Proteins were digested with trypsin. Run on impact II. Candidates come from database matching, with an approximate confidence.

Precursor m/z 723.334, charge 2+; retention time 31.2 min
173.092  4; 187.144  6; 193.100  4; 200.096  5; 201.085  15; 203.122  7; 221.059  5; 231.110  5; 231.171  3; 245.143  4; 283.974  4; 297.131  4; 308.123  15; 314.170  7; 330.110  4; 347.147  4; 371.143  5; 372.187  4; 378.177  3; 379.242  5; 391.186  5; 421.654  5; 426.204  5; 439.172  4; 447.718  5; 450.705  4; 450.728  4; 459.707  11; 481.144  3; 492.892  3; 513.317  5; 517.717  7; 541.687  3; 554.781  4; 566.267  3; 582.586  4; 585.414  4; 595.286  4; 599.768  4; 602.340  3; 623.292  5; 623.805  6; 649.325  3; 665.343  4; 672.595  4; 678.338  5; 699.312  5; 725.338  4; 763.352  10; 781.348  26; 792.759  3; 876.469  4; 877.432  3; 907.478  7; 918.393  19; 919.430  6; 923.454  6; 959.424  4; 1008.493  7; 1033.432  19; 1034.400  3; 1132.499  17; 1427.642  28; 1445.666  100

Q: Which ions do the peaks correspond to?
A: y5 = 595.286; y7 +GE = 781.348; y8 +H = 918.393; y8++ = 459.707; y9 +D = 1033.432; y10 +V = 1132.499; y11++ +L = 623.292; b2 +EA = 201.085; b3 +L = 314.170; b8++ = 426.204; y8-H2O++ = 450.705; a2 = 173.092; parent = 1445.666

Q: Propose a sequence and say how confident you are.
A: EALVDHGEEFSGR
Probability correct: 0.99

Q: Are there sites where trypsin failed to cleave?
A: Zero missed sites.

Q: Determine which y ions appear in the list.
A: y5, y7, y8, y9, y10 and y11.

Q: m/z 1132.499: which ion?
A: m/z 1132.499 is due to y10, that is, the last 10 residues (VDHGEEFSGR), charge 1+.

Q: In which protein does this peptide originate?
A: Cytochrome P450 2C13, male-specific (Cyp2c13, P20814), residues 85 to 97.